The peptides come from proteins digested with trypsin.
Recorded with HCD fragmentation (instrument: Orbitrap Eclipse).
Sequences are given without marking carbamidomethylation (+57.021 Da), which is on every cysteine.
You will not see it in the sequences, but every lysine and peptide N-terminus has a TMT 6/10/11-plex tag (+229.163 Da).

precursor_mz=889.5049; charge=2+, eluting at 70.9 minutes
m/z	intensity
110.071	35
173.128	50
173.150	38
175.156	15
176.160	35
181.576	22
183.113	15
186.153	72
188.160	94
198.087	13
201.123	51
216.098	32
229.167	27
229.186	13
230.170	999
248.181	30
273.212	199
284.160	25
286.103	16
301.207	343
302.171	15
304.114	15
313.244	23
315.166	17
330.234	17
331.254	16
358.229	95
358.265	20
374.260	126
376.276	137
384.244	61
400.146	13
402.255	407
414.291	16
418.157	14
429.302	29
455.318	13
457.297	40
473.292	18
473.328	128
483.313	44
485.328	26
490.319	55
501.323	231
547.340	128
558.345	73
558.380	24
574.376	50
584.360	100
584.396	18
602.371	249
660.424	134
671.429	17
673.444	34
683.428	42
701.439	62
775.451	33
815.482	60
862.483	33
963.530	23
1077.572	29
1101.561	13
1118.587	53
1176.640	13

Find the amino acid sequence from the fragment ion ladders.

Precursor m/z 889.5049, charge 2+, neutral mass 1776.995 Da.

y ions in order from the C-terminus, measured from water plus a proton (19.018):
y1 376.276: +357.258 = K(+229.16)
y2 490.319: +114.043 = N
y3 547.340: +57.021 = G
y4 660.424: +113.084 = L/I
y5 775.451: +115.027 = D
y6 862.483: +87.032 = S
y7 963.530: +101.047 = T
y8 1077.572: +114.042 = N
y9 1176.640: +99.068 = V
Remaining mass between the last y ion and MH+: 601.36 = a gap of unknown composition

b ions, from the N-terminus, starting at a proton (1.007):
b1 301.207: +300.200 = A with the terminal +229.16
b2 402.255: +101.048 = T
b3 501.323: +99.068 = V
b4 602.371: +101.048 = T
b5 701.439: +99.068 = V
b6 815.482: +114.043 = N
b(n) 1118.587: +303.105 = a gap of unknown composition

Peptide match ATVTVNTSDLGNK; calc. mass 1776.999 Da. The steps do not tell L from I, so the letters chosen there are not shown by the ladders.

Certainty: 99%
Peak assignments:
* 230.17 = tag ion
* 402.26 = b2
* 301.21 = b1
* 602.37 = b4
* 501.32 = b3
* 273.21 = a1
* 376.28 = y1
* 660.42 = y4
* 547.34 = y3
* 473.33 = a3
* 374.26 = a2
* 584.36 = b4-H2O
* 701.44 = b5
* 384.24 = b2-H2O
* 815.48 = b6
* 490.32 = y2
* 1118.59 = b9
* 201.12 = int. TV
* 173.13 = int. TV-CO
* 574.38 = a4
* 483.31 = b3-H2O
* 683.43 = b5-H2O
* 673.44 = a5
* 862.48 = y6
* 775.45 = y5
* 216.10 = int. NT
* 1077.57 = y8
* 284.16 = int. TVT-H2O
* 963.53 = y7
* 358.27 = y1-H2O
* 473.29 = y2-NH3
* 315.17 = int. TVN
* 286.10 = int. TSD-H2O
* 302.17 = int. TVT
* 304.11 = int. TSD
* 183.11 = int. TV-H2O
* 418.16 = int. NTSD
* 1101.56 = b9-NH3
* 1176.64 = y9
* 198.09 = int. NT-H2O